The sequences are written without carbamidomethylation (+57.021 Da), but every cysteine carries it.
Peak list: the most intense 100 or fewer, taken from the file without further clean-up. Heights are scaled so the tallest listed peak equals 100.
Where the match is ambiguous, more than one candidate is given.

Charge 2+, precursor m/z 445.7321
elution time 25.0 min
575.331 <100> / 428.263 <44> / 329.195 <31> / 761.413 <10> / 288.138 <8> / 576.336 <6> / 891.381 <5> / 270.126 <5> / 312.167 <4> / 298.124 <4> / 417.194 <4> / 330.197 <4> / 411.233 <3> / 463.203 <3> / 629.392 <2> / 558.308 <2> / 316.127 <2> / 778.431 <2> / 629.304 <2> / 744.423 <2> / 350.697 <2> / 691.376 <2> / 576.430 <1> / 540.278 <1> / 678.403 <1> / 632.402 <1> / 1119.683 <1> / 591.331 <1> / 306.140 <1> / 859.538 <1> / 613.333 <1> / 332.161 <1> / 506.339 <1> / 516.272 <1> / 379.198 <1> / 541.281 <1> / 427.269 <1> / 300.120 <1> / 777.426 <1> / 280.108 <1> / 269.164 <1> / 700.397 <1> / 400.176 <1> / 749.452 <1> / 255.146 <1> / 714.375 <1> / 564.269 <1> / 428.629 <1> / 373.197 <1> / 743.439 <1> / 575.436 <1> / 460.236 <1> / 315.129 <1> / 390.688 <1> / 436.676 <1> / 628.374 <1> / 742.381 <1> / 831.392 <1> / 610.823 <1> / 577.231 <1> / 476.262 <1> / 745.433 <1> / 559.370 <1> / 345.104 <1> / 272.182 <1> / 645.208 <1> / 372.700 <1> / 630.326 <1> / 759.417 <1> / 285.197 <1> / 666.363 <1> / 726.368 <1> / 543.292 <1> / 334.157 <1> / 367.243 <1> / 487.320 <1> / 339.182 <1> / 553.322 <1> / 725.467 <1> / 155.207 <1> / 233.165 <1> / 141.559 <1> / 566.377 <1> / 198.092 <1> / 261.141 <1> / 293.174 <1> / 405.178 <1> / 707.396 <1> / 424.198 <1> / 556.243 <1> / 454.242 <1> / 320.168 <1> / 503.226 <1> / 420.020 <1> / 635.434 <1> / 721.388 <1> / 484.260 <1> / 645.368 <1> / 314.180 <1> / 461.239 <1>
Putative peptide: no confident match
Measured neutral mass: 889.450 Da

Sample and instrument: Proteins were subjected to digestion with trypsin. Mass spectrometer: timsTOF Pro.